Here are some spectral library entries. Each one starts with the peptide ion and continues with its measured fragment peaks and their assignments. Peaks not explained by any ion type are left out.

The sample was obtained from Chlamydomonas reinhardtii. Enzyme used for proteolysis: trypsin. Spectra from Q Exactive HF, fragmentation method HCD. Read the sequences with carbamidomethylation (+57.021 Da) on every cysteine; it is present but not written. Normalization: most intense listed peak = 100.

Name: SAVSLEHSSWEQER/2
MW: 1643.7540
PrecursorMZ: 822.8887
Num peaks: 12
131.081 28 a2
159.076 47 b2
159.090 13 imm W
175.119 100 y1
258.144 24 b3
327.168 13 b4-H2O
432.220 20 y3
834.376 22 y6
921.403 53 y7
1058.466 41 y8
1187.512 20 y9
1387.625 29 y11
Assignment confidence: confident, 99%

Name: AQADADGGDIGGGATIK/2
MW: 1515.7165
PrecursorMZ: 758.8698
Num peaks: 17
129.103 20 y1-H2O
147.113 35 y1
172.108 13 a2
183.077 76 b2-NH3
200.103 100 b2
258.110 10 internal ADA
260.198 10 y2
271.143 9 b3
345.106 14 internal DGGD
361.247 22 y3
369.143 12 b4-NH3
489.303 7 y5
546.327 12 y6
603.350 18 y7
716.437 13 y8
945.506 14 y11
1131.578 8 y13
Assignment confidence: confident, 99%